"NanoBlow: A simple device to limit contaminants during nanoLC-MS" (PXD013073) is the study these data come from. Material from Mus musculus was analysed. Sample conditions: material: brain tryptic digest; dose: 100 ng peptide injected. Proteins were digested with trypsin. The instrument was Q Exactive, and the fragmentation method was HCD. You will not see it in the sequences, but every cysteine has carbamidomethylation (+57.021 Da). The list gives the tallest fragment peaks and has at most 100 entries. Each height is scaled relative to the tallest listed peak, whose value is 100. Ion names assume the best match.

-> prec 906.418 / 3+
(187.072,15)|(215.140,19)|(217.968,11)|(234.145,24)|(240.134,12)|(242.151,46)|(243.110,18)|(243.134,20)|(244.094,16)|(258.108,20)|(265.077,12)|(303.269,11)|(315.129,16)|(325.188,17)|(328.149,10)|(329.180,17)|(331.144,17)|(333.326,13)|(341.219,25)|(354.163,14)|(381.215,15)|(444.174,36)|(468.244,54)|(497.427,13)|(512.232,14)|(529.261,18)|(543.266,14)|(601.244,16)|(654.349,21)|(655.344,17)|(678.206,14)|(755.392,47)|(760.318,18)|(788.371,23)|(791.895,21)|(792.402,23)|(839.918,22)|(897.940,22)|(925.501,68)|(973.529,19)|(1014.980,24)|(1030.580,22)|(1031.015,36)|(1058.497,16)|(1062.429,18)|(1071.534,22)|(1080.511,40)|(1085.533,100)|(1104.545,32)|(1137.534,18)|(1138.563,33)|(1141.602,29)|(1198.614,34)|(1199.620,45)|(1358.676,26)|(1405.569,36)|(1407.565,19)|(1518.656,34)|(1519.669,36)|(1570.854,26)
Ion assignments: 234.145 -> y2 +SK, 381.215 -> y3 +F, 468.244 -> y4 +S, 654.349 -> y6 +SV, 755.392 -> y7 +T, 925.501 -> y9 +GI, 1085.533 -> y10 +C, 543.266 -> y10 2+, 1198.614 -> y11 +I, 1014.980 -> y18 2+, 1080.511 -> y19 2+ +M, 187.072 -> b2 +AD, 315.129 -> b3 +Q, 444.174 -> b4 +E, 1405.569 -> b12, 1518.656 -> b13 +I, 331.144 -> internal ICG, 341.219 -> internal NII, 1199.620 -> y11 isotope, 1519.669 -> b13 isotope
Putative IDs:
  ADQELMTYSHDNIICGITSVSFSK isolated at M+1 (90%)
Formula: C116H182N30O41S2 | Calculated monoisotopic mass: 2715.2520 Da | Explained intensity: 47% | Protein match: Guanine nucleotide-binding protein G(I)/G(S)/G(T) subunit beta-1 (Gnb1, P62874) | Residues: 257-280 | Observed mass: 2716.232 Da (M+1 peak)